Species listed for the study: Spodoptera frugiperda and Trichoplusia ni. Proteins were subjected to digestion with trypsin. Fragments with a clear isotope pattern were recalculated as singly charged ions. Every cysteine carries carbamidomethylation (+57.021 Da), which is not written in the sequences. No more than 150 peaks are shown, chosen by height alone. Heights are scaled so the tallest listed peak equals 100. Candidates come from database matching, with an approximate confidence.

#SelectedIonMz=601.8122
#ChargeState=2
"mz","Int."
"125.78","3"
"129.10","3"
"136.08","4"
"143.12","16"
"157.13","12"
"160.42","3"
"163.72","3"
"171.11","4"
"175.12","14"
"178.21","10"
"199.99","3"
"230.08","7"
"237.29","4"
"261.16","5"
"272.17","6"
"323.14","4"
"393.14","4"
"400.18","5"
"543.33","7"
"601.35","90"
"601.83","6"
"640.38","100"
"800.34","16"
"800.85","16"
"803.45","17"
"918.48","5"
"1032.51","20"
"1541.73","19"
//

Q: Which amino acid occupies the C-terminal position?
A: Residue: arginine (R).

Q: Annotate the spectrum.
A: 175.12 y1 | 543.33 y5 | 272.17 y5^2 | 640.38 y6 | 803.45 y7 | 918.48 y8 | 1032.51 y9 | 171.11 b2 | 400.18 b4 | 143.12 a2 | 230.08 internal ND | 393.14 internal NDY | 136.08 immonium Y

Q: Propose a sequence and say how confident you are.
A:
#1 AVNDYPPSIAR - very strong

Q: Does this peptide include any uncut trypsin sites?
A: No missed cleavages.

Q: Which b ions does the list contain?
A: b2 and b4.

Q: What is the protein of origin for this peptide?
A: Squamous cell carcinoma antigen recognized by T-cells 3 (LOC113502965, A0A7E5WJP9, Trichoplusia ni), residues 506 to 516.